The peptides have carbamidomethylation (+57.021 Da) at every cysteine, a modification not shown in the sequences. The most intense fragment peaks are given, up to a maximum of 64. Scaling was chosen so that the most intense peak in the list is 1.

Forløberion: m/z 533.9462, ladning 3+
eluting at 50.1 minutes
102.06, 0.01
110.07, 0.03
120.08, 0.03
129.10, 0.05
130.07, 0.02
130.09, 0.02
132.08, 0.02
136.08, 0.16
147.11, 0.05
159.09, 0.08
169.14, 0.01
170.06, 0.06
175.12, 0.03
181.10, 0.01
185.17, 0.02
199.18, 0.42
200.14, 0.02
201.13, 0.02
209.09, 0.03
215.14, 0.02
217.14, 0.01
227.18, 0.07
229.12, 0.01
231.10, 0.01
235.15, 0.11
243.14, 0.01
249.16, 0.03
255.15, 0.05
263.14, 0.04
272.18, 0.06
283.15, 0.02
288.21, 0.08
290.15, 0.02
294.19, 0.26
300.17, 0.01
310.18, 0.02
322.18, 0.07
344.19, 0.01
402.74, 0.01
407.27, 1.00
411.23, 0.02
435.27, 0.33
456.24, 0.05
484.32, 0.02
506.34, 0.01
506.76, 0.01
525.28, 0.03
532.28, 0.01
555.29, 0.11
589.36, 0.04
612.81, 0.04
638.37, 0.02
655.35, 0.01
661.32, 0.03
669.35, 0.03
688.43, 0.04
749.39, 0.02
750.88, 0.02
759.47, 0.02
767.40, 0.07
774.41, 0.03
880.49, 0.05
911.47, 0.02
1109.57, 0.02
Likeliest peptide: VYIDPTHLELEDR - 99%
Mods: none
Calculated mass: 1598.7940 Da
Share of listed intensity explained: 19%
Bond coverage: 11 of 12
Protein match: Small ribosomal subunit protein uS5 (rpsE, A0A2R7ZUI9)
Position in protein: 2-14
Measured neutral mass: 1598.817 Da
Residues whose order the peaks leave open: L10-E11
Peaks accounted for: 175.12 [y1], 290.15 [y2], 532.28 [y4], 661.32 [y5], 774.41 [y6], 911.47 [y7], 456.24 [y7++], 506.76 [y8++], 1109.57 [y9], 555.29 [y9++], 612.81 [y10++], 669.35 [y11++], 750.88 [y12++], 263.14 [b2], 235.15 [a2], 102.06 [immonium E], 110.07 [immonium H], 136.08 [immonium Y]

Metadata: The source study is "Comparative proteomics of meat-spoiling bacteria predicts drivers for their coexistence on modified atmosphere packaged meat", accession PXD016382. Experimental condition: material: bacterial cells; medium: meat simulation medium; time: exponential growth phase. Enzyme used for proteolysis: trypsin. For these measurements the instrument was Q Exactive HF-X and fragmentation was done by HCD.